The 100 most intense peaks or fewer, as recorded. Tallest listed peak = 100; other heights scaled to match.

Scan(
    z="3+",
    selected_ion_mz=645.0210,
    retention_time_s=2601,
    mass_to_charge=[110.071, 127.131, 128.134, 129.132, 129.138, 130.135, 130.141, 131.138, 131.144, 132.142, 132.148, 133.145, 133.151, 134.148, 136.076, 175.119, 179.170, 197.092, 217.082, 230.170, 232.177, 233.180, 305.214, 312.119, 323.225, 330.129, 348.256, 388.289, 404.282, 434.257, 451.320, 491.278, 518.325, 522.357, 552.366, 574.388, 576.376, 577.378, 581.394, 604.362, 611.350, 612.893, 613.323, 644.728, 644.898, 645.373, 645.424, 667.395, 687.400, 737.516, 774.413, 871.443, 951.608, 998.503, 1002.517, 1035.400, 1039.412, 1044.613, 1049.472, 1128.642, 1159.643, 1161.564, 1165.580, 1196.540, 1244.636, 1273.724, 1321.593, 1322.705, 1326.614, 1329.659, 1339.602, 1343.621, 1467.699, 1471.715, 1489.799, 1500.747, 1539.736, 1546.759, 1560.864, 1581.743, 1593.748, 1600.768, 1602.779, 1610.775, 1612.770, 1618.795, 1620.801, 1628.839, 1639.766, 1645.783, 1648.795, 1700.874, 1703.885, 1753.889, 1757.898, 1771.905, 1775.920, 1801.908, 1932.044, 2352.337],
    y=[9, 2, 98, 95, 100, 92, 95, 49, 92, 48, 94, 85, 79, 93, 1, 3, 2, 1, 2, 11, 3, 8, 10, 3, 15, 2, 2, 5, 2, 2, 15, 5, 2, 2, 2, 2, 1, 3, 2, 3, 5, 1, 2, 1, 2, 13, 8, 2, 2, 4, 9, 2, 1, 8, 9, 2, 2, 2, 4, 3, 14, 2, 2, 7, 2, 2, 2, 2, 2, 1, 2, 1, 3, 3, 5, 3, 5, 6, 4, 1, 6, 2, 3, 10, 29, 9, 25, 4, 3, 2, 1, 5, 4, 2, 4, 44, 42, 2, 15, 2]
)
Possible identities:
1. [+304.2071]-K[+304.2071]FC[+57.0215]DYC[+57.0215]K[+304.2071]	highly likely
Formula: C68[13C]21H140N14[15N]6O22S2; Calculated mass: 1932.0419 Da; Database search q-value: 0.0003; Taxon: Rattus norvegicus; Neutral mass: 1932.041 Da
Fragment assignments:
mz,ion
451.320,y(1)
611.350,y(2)
774.413,y(3)
1049.472,y(5)
1196.540,y(6)
737.516,b(1)
1044.613,b(3)
1159.643,b(4)
1322.705,b(5)
136.076,Y immonium
305.214,intact tag
127.131,tag reporter
128.134,tag reporter
129.132,tag reporter
129.138,tag reporter
130.135,tag reporter
130.141,tag reporter
131.138,tag reporter
131.144,tag reporter
132.142,tag reporter
132.148,tag reporter
133.145,tag reporter
133.151,tag reporter
134.148,tag reporter

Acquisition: Species: Rattus norvegicus. Recorded for this sample: material: hippocampus; time: aged (70 weeks old at start); tmt mix: ethanol gavage and water gavage rats; fraction: 15. The digesting enzyme was trypsin. The instrument was Q Exactive HF.